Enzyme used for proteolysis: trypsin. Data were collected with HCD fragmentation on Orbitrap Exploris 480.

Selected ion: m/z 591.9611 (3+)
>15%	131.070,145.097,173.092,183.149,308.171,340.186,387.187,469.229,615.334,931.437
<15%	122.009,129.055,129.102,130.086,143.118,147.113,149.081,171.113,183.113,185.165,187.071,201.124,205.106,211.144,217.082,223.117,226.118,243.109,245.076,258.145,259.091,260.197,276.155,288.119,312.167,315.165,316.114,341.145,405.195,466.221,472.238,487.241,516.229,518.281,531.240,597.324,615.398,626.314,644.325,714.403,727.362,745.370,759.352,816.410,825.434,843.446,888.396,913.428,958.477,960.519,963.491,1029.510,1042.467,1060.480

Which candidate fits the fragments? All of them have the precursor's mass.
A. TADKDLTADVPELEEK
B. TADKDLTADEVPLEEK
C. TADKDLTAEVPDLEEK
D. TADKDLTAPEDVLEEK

Answer: B, TADKDLTADEVPLEEK. Matched b and y ions stand at 15 for A, 19 for B, 12 for C and 12 for D.

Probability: 0.99
Ions assigned: [(615.33, "y5"), (145.10, "a2"), (308.17, "y5++"), (387.19, "y3-H2O"), (173.09, "b2"), (469.23, "int. PLEE"), (931.44, "b9"), (183.15, "int. PL-CO"), (340.19, "int. PLE"), (129.10, "y1-H2O"), (714.40, "y6"), (245.08, "int. DE"), (644.33, "b6"), (211.14, "int. PL"), (1060.48, "b10"), (276.16, "y2"), (518.28, "y4"), (405.20, "y3"), (147.11, "y1"), (258.15, "y2-H2O"), (531.24, "b5"), (745.37, "b7"), (816.41, "b8"), (843.45, "y7"), (727.36, "b7-H2O"), (958.48, "y8"), (626.31, "b6-H2O"), (288.12, "b3"), (597.32, "y5-H2O"), (187.07, "int. AD"), (316.11, "int. ADE"), (217.08, "int. DE-CO"), (1042.47, "b10-H2O"), (1029.51, "y9"), (130.09, "y1-NH3"), (825.43, "y7-H2O"), (466.22, "b9++"), (259.09, "int. EE"), (472.24, "int. DKDL"), (315.17, "int. ADK"), (913.43, "b9-H2O")]